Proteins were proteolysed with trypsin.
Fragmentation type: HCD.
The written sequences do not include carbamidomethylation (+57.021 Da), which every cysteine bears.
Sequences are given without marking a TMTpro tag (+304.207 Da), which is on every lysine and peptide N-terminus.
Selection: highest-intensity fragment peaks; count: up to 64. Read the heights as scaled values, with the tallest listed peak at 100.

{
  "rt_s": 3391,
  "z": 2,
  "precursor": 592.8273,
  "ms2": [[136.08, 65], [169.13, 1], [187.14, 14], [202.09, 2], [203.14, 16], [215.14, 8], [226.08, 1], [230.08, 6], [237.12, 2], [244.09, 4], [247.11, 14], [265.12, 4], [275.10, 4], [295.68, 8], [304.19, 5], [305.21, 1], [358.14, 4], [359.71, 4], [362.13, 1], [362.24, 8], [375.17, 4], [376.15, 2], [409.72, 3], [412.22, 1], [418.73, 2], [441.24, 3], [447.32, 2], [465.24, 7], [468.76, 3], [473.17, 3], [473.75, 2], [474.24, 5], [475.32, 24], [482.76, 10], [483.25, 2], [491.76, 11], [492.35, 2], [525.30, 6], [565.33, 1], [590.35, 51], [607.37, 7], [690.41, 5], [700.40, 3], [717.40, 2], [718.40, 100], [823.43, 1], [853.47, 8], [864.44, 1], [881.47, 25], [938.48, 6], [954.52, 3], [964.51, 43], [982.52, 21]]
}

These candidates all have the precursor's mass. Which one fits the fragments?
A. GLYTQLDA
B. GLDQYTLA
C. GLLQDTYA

Answer: B

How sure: 0.99
Marked peaks:
imm. Y: 136.08
int(TL-CO): 187.14
y2: 203.14
int(TL): 215.14
int(YT-CO): 237.12
int(DQ): 244.09
int(YT-H2O): 247.11
int(YT): 265.12
y3: 304.19
tag ion: 305.21
b1: 362.24
a2: 447.32
b2: 475.32
b3: 590.35
a4: 690.41
b4-H2O: 700.40
b4: 718.40
y7: 823.43
a5: 853.47
b5-NH3: 864.44
b5: 881.47
a6: 954.52
b6-H2O: 964.51
b6: 982.52